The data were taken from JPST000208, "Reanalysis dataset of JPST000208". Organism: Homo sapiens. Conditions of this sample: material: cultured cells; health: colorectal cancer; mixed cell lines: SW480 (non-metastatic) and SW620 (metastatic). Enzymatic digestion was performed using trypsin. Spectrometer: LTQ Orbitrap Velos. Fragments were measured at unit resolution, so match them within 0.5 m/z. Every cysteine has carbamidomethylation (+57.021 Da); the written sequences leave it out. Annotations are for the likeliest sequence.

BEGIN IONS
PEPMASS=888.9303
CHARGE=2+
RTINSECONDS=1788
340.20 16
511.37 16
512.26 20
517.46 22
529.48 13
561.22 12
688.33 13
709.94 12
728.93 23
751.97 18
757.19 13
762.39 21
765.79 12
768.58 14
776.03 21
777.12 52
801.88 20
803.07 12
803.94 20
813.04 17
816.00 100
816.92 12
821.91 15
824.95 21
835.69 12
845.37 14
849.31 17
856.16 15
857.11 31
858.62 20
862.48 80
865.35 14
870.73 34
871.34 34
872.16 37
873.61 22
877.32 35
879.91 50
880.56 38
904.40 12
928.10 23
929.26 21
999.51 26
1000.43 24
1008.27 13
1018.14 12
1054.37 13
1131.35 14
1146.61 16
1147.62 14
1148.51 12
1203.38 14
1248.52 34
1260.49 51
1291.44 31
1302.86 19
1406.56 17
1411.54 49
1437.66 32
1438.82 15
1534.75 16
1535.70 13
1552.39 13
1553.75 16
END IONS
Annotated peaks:
517.46: y4
873.61: y7
1437.66: y12
777.12: y13++
845.37: y14++
340.20: b3
688.33: b6
904.40: b8
1131.35: b10
1260.49: b11
816.00: b14++
1534.75: y13-H2O
757.19: b7-H2O
879.91: precursor-H2O++
1438.82: y12 13C
1535.70: y13-H2O 13C
Top hit: SHDFSNSENLEKLEK [0.99]
Calculated monoisotopic mass: 1775.8326 Da
Precursor mass error: +7.6 ppm
Intensity explained: 31%
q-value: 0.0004
Source protein: Protein mono-ADP-ribosyltransferase PARP12 (PARP12, Q9H0J9)
Residues: 198-212
Taxon: Homo sapiens
Precursor neutral mass: 1775.846 Da